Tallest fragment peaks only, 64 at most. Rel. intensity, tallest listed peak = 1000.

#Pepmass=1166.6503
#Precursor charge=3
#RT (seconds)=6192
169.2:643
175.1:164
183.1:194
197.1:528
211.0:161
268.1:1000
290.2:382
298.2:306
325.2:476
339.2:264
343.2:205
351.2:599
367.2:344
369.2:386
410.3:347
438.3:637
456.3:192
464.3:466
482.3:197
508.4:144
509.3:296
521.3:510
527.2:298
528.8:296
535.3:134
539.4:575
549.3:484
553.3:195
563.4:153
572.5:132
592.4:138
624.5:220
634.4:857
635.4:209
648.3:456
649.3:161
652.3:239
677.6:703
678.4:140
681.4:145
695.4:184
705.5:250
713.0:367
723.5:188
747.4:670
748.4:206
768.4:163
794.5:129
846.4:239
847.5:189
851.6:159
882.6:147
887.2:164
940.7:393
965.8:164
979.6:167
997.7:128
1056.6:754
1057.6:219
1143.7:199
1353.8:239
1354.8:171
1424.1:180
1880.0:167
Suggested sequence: GLPVATIAQINANGGKLPSGTIAPLSPLVVVSGDN(deam)R, 99%
Precursor error: +1.1 ppm
Share of listed intensity explained: 61%
Bonds covered: 18 of 35
Source protein: TonB-dependent receptor (N4G62_03920, A0ABU5LMK3)
Stretches of unproven order: G1-P3, I10-L17, P18-I22, P24-L25, P27-L28, S32-D34
Peak identities:
175.1,y1
290.2,y2
549.3,y5
648.3,y6
747.4,y7
846.4,y8
1056.6,y10
528.8,y10(2+)
1143.7,y11
572.5,y11(2+)
1353.8,y13
677.6,y13(2+)
713.0,y14(2+)
1880.0,y19
940.7,y19(2+)
1424.1,y29(2+)
268.1,b3
367.2,b4
438.3,b5
539.4,b6
652.3,b7
723.5,b8
851.6,b9
521.3,b6-18
634.4,b7-18
705.5,b8-18
410.3,a5
624.5,a7
635.4,b7-18 M+1
649.3,y6 M+1
748.4,y7 M+1
1057.6,y10 M+1
1354.8,y13 M+1

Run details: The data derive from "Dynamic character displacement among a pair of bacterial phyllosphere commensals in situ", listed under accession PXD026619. Species in the dataset: Rhizobium sp. Leaf68 and Sphingomonas sp. Leaf257. Cleaved with trypsin. Fragmentation by HCD; spectra measured on Orbitrap Fusion. Fragment m/z values are accurate only to about 0.5.